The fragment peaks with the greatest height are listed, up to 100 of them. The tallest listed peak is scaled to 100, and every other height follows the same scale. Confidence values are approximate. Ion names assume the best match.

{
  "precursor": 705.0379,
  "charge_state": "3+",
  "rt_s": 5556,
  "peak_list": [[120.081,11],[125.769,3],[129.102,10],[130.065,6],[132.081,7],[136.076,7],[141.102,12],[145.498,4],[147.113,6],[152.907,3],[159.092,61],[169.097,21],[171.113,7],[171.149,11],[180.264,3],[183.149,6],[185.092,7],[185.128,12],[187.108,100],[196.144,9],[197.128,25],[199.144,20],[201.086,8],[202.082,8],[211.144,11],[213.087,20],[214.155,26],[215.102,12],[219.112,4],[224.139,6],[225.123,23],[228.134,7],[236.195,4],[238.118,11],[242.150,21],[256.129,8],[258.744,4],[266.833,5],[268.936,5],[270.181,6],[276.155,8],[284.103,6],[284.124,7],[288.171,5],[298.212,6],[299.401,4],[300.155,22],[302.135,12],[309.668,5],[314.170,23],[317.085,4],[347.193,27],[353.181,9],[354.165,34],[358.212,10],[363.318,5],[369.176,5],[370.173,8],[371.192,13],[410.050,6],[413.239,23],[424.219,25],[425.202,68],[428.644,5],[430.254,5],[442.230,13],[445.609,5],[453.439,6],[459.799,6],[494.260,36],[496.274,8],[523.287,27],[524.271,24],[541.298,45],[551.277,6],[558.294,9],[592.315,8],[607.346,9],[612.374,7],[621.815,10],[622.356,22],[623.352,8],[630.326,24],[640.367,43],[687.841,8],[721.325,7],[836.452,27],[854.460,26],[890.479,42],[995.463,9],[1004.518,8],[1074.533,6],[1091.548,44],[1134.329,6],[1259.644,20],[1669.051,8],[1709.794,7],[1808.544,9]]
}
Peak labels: 147.11 [y1 +K], 276.16 [y2 +E], 347.19 [y3 +A], 494.26 [y4 +F], 607.35 [y5 +L], 890.48 [y7 +WP], 1004.52 [y8 +N], 1091.55 [y9 +S], 1259.64 [y11 +PA], 630.33 [y11^2+], 687.84 [y12^2+ +D], 242.15 [b2 +QL], 371.19 [b3 +E], 442.23 [b4 +A], 541.30 [b5 +V], 640.37 [b6 +V], 854.46 [b8 +VD], 129.10 [y1-H2O], 1074.53 [y9-NH3], 621.82 [y11-NH3^2+], 224.14 [b2-H2O], 225.12 [b2-NH3], 353.18 [b3-H2O], 354.17 [b3-NH3], 424.22 [b4-H2O], 425.20 [b4-NH3], 523.29 [b5-H2O], 524.27 [b5-NH3], 622.36 [b6-H2O], 214.16 [a2], 612.37 [a6], 141.10 [internal PA-CO], 169.10 [internal PA], 171.11 [internal AV], 171.15 [internal VV-CO], 183.15 [internal PL-CO], 185.09 [internal DP-CO], 187.11 [internal VD-CO], 199.14 [internal VV], 201.09 [internal EA], 202.08 [internal SN], 211.14 [internal PL], 213.09 [internal DP], 215.10 [internal VD], 219.11 [internal FA], 238.12 [internal PAS-H2O], 256.13 [internal PAS], 270.18 [internal AVV], 284.12 [internal DPA], 298.21 [internal VVV], 300.16 [internal EAV], 314.17 [internal LEA], 358.21 [internal PLF], 370.17 [internal PASN], 413.24 [internal LEAV], 558.29 [internal PLFAE], 120.08 [immonium F], 159.09 [immonium W]
ID: QLEAVVVDPASNWPLFAEK
Reliability: 99%
Modifications: none; Chemical formula: C98H149N23O29; Calculated mass: 2112.0892 Da; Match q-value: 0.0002; Taxon: Candidatus Thiodictyon

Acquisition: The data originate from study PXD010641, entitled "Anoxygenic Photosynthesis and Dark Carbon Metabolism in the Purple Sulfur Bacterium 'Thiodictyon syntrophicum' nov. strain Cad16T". Taxonomy: Candidatus Thiodictyon syntrophicum str. Cad16. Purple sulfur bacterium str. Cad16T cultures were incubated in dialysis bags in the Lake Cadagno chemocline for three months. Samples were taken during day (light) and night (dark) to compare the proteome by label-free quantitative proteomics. Conditions of this sample: strain: Cad16T; genome: GCA_002813775.1; material: cells from in situ dialysis bag culture; medium: autotrophic Pfennig's medium II; setting: Lake Cadagno chemocline, in situ. Digestion was done with trypsin. Fragmentation was carried out by HCD, with Q Exactive as the instrument.